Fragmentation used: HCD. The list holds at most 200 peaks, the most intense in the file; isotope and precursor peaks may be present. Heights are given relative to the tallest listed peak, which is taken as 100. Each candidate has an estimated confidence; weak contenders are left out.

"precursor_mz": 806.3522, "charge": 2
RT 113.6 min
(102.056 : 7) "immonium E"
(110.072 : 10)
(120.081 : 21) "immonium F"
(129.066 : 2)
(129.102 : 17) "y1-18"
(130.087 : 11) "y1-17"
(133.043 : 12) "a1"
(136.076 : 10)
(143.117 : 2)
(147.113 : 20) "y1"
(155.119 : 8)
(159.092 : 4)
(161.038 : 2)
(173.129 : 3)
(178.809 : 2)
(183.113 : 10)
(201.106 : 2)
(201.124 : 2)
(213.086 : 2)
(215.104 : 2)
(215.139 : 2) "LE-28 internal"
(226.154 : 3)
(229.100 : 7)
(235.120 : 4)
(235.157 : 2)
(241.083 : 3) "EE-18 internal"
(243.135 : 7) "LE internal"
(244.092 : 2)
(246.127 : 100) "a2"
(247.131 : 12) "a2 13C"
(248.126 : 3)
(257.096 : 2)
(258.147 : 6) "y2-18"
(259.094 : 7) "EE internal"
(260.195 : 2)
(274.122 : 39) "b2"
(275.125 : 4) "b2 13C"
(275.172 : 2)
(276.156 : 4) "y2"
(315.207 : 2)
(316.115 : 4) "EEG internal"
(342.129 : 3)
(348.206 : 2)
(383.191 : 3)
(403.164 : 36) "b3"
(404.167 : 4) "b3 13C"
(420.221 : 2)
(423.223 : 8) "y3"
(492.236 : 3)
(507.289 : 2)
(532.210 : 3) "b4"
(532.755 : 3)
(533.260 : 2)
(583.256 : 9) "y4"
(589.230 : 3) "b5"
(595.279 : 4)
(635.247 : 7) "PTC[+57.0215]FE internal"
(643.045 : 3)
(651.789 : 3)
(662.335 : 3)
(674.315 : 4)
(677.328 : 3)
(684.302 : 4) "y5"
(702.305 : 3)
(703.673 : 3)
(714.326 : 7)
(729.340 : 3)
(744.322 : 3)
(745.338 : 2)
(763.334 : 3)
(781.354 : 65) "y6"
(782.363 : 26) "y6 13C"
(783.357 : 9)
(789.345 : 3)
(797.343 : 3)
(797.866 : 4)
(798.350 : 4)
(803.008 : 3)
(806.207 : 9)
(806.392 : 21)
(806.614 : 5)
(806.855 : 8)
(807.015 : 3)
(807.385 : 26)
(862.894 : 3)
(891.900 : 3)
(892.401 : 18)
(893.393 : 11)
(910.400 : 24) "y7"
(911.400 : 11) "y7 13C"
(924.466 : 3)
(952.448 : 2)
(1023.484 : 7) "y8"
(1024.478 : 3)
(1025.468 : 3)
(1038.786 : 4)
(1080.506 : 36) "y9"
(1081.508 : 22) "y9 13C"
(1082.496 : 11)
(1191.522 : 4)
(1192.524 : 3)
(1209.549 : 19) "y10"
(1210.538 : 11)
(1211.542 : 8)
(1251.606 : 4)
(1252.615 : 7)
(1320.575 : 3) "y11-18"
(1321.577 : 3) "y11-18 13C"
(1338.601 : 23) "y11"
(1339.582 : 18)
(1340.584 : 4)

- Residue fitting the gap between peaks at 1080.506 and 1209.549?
  They sit 129.043 apart, and that matches glutamate (E) (residue mass 129.043).

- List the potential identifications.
  C[+57.0215]LEEGLEPTC[+57.0215]FEK
Probability correct: 99%
Alternatives: nothing close

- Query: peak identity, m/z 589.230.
  Peak m/z 589.230 -> b5: the first 5 residues (CLEEG), charge 1+.